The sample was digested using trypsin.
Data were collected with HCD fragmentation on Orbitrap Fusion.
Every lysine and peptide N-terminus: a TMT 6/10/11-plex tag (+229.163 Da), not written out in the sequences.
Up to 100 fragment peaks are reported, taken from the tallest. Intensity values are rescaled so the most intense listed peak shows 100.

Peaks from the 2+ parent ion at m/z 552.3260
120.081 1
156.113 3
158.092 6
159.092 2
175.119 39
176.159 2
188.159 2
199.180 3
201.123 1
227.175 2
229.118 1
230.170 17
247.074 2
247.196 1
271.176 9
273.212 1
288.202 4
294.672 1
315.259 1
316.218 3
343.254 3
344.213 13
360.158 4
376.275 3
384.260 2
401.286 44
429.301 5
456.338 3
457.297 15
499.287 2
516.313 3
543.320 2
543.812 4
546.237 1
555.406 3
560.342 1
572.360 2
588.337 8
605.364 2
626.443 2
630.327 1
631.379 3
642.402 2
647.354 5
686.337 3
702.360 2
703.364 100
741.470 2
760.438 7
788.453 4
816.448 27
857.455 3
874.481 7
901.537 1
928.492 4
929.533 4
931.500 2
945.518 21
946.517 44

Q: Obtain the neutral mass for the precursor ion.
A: The calculation (m/z − 1.00728) × 2 returns 1102.637 Da.

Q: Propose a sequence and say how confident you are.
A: NLMDIIR - 99%

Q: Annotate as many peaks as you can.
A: 158.092 is y1-NH3, 175.119 is y1, 199.180 is internal II-CO, 201.123 is internal DI-CO, 227.175 is internal II, 229.118 is internal DI, 230.170 is tag ion, 247.074 is internal MD, 271.176 is y2-NH3, 288.202 is y2, 316.218 is a1, 344.213 is b1, 360.158 is internal LMD, 384.260 is y3-NH3, 401.286 is y3, 429.301 is a2, 457.297 is b2, 499.287 is y4-NH3, 516.313 is y4, 543.320 is parent-H2O++, 543.812 is parent-NH3++, 560.342 is a3, 588.337 is b3, 630.327 is y5-NH3, 647.354 is y5, 686.337 is b4-NH3, 703.364 is b4, 760.438 is y6, 788.453 is a5, 816.448 is b5, 901.537 is a6, 929.533 is b6

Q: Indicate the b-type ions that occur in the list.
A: b1, b2, b3, b4, b5 and b6.

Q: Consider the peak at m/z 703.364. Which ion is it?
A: m/z 703.364 is labelled b4, which refers to the first 4 residues (NLMD), charge 1+.